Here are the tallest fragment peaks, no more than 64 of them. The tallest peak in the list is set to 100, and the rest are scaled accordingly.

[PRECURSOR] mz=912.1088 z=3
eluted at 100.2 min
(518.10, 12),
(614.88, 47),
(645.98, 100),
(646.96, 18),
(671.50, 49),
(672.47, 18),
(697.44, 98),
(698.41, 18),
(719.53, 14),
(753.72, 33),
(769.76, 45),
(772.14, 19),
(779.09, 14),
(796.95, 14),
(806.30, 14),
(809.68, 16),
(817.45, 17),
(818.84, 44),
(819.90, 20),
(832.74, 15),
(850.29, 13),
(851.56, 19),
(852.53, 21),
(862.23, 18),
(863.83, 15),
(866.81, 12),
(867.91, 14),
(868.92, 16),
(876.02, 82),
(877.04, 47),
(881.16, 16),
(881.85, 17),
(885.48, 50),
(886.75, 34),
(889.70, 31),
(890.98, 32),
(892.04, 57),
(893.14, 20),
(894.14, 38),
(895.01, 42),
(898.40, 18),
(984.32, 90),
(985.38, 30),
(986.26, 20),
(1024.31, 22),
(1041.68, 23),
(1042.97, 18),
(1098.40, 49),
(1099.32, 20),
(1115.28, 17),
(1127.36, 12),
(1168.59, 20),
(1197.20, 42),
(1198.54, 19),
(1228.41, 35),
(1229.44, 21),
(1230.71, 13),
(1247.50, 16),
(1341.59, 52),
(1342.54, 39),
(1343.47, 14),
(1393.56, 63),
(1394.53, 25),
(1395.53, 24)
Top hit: HELN(+0.98)GVDWYILPVVNPDGYEFTR
Est. probability: 0.75
Measured neutral mass: 2733.305 Da
Annotation: [(614.88, "b10²⁺"), (671.50, "b11²⁺"), (697.44, "y12²⁺"), (753.72, "y13²⁺"), (769.76, "b13²⁺"), (772.14, "y6"), (818.84, "b14²⁺"), (866.81, "b15-H2O²⁺"), (876.02, "b15²⁺"), (892.04, "y15²⁺"), (984.32, "y8"), (985.38, "y8 M+1"), (1042.97, "y17²⁺"), (1098.40, "y9"), (1099.32, "y9 M+1"), (1115.28, "b9"), (1228.41, "b10"), (1229.44, "b10 M+1"), (1341.59, "b11"), (1342.54, "b11 M+1"), (1393.56, "y12"), (1394.53, "y12 M+1")]

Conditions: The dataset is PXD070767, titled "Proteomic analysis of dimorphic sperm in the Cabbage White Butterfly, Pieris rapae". Species of origin: Pieris rapae rapae. The sample: health: wild-caught adult male. Proteolysis: trypsin. Measured on Orbitrap Fusion Lumos (CID). Fragments were measured at unit resolution, so match them within 0.5 m/z.